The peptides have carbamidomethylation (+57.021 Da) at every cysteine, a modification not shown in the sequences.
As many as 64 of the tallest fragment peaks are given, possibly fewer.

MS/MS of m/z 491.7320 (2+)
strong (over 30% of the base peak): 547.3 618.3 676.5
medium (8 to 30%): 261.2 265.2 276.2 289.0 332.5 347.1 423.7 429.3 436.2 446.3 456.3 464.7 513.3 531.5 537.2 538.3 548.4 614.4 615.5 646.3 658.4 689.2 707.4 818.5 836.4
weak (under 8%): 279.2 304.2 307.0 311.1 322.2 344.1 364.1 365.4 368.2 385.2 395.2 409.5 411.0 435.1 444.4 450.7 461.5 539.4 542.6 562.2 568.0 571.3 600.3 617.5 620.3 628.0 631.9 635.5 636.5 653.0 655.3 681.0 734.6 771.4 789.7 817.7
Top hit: [+27.9949]-FMETVAEK
Estimated confidence: 85%
Lower-ranked matches: none of these (15%)
Error: +1.7 ppm
Explained intensity: 51%
Bond coverage: 6 of 7
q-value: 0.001
From protein: Clusterin (CLU, P10909)
Protein positions: 430-437
Precursor neutral mass: 981.449 Da
Order taken from the database: F1-M2
Fragment ions: y2+ at 276.2 | y3+ at 347.1 | y4+ at 446.3 | y5+ at 547.3 | y6+ at 676.5 | b3+ at 436.2 | b4+ at 537.2 | b6+ at 707.4 | b7+ at 836.4 | y4-NH3+ at 429.3 | y6-H2O+ at 658.4 | b2-H2O+ at 289.0 | b5-H2O+ at 618.3 | a2+ at 279.2 | y5+ isotope at 548.4

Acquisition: Organism of origin: Homo sapiens. Sample conditions: material: blood plasma, immunodepleted of 14 abundant proteins. Digestion of the proteins employed trypsin. For these measurements the instrument was LTQ Orbitrap Elite and fragmentation was done by CID. Fragment tolerance: 0.5 m/z.